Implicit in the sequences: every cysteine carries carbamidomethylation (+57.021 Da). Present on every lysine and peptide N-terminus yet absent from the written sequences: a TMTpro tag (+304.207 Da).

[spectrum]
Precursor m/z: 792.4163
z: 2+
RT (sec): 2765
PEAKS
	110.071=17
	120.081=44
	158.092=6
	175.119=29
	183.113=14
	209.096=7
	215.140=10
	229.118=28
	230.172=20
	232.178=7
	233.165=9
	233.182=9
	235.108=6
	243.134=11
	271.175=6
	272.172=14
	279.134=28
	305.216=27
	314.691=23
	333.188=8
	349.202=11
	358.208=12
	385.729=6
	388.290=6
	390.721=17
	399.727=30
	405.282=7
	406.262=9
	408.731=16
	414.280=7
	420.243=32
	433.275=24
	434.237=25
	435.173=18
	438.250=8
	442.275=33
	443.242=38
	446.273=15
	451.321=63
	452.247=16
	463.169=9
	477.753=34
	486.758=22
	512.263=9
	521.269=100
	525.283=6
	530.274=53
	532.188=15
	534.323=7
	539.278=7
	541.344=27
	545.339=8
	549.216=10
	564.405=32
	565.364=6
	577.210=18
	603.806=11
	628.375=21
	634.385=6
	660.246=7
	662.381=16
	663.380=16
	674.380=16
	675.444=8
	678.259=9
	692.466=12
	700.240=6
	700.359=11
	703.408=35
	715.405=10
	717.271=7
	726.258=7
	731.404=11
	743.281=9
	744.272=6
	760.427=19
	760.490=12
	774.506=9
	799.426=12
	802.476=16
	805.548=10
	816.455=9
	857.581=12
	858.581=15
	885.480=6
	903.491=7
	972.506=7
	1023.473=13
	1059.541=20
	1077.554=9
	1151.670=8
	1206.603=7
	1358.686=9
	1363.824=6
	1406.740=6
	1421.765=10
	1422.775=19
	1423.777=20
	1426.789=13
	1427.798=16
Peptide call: HVSSTSSSFLEV [very strong, 99%]
Modifications: only the fixed ones
Formula: C63[13C]7H111N15[15N]2O24
Theoretical neutral mass: 1582.8163 Da
Error: +1.1 ppm
Explained intensity: 27%
Backbone bonds with an ion: 7 of 11
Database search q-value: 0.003
Source protein: Calcium-transporting ATPase type 2C member 1 (ATP2C1, P98194)
Residues: 908-919
Neutral mass: 1582.818 Da
What each peak is: {"b1 +H": 442.275, "b2 +V": 541.344, "b3 +S": 628.375, "b4 +S": 715.405, "b5 +T": 816.455, "b6 +S": 903.491, "b6^2": 452.247, "b8 +SS": 1077.554, "b8^2": 539.278, "y2-H2O": 229.118, "b6-H2O": 885.480, "b6-H2O^2": 443.242, "b7-H2O": 972.506, "b7-H2O^2": 486.758, "b8-H2O": 1059.541, "b8-H2O^2": 530.274, "b9-H2O": 1206.603, "b9-H2O^2": 603.806, "a1": 414.280, "immonium H": 110.071, "immonium F": 120.081, "intact tag": 305.216}

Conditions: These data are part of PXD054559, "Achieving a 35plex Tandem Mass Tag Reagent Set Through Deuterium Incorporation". Sample organism: Homo sapiens. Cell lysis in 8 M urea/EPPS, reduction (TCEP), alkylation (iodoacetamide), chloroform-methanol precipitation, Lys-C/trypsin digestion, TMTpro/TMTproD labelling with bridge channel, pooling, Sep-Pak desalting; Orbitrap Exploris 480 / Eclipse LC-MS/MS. Conditions of this sample: material: cells. The sample was digested using trypsin. Fragmentation: HCD.